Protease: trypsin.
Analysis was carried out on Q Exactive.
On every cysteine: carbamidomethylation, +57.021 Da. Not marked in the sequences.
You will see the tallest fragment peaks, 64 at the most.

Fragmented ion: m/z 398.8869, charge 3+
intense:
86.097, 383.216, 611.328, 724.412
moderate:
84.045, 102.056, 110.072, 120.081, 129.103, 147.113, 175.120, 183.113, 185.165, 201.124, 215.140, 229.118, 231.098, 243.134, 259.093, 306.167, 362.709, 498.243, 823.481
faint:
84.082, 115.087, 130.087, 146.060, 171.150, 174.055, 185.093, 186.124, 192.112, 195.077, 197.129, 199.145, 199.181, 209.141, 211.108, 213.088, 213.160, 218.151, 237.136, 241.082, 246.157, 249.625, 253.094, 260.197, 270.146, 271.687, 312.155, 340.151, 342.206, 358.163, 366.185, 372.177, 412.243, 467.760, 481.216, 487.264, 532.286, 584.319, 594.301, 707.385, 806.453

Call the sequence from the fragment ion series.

With a charge of 3+, the precursor at m/z 398.8869 amounts to 1193.639 Da as a neutral molecule.

In the y series, reading runs from the C-terminus and begins at water plus a proton (19.018):
y1 175.120: +156.102 = R
y2 246.157: +71.037 = A
y3 383.216: +137.059 = H
y4 498.243: +115.027 = D
y5 611.328: +113.085 = L/I
y6 724.412: +113.084 = L/I
y7 823.481: +99.069 = V
Whole peptide (MH+) minus the last y ion: 371.17 = a stretch of undetermined residues

b ladder as read from the N-terminus, with a proton (1.007) as the base:
b2 243.134: +242.127 = a gap that fits E + L/I, or K + N (order open)
b3 372.177: +129.043 = E

These steps get as far as (242.127 Da)EVLLDHAR, leaving the gaps open. Leu and Ile weigh the same, so both are written L.

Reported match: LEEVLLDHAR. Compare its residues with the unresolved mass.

The gap of 242.127 is LE, calculated 242.127.
Its calculated mass is 1193.640 Da, and the precursor gives 1193.639.

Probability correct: 0.99
Assignments:
84.045 immonium E-H2O
86.097 immonium L/I
102.056 immonium E
110.072 immonium H
175.120 y1
185.165 internal-VL-CO
192.112 y3++
201.124 internal-EV-CO
211.108 internal-EV-H2O
213.160 internal-VL
215.140 a2
229.118 internal-EV
231.098 internal-EE-CO
241.082 internal-EE-H2O
243.134 b2
246.157 y2
249.625 y4++
253.094 internal-DH
259.093 internal-EE
306.167 y5++
340.151 internal-EEV-H2O
342.206 internal-EVL
358.163 internal-EEV
362.709 y6++
366.185 y3-NH3
372.177 b3
383.216 y3
412.243 y7++
467.760 y8-H2O++
481.216 y4-NH3
498.243 y4
532.286 y9-H2O++
594.301 y5-NH3
611.328 y5
707.385 y6-NH3
724.412 y6
806.453 y7-NH3
823.481 y7